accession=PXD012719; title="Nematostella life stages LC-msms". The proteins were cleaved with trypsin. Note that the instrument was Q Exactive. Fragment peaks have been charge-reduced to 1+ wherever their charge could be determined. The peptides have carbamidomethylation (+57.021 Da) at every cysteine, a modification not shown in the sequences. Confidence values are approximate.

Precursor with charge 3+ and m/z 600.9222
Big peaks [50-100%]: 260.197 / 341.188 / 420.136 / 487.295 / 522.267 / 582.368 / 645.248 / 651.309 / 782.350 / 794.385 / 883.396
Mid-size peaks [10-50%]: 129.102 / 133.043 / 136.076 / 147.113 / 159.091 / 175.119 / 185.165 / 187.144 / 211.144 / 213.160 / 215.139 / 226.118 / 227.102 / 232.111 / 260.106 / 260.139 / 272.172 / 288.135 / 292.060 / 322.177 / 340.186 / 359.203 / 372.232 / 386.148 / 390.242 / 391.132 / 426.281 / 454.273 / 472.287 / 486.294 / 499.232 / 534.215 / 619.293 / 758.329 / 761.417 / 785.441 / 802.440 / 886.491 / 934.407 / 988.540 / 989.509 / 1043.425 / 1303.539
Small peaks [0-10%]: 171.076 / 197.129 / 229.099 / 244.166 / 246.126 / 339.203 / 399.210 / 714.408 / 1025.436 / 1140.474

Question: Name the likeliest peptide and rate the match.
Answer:
#1 CVCPQICTMEYSPR, 0.99

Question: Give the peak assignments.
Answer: [(175.119, "y1"), (272.172, "y2"), (359.203, "y3"), (522.267, "y4"), (651.309, "y5"), (782.350, "y6"), (883.396, "y7"), (1043.425, "y8"), (260.106, "b2"), (420.136, "b3"), (645.248, "b5"), (758.329, "b6"), (133.043, "a1"), (232.111, "a2"), (339.203, "PQI internal"), (386.148, "CPQ internal"), (499.232, "CPQI internal"), (136.076, "immonium Y")]

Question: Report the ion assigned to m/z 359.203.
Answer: m/z 359.203 is due to y3, that is, the last 3 residues (SPR), charge 1+.

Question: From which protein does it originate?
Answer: Kazal-like domain-containing protein (NEMVEDRAFT_v1g2890, A7S1Y7), residues 99 to 112 (other genes whose proteins hold it: 1).

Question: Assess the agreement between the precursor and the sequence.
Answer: That is an error of -0.9 ppm, since the calculated m/z is 600.9227.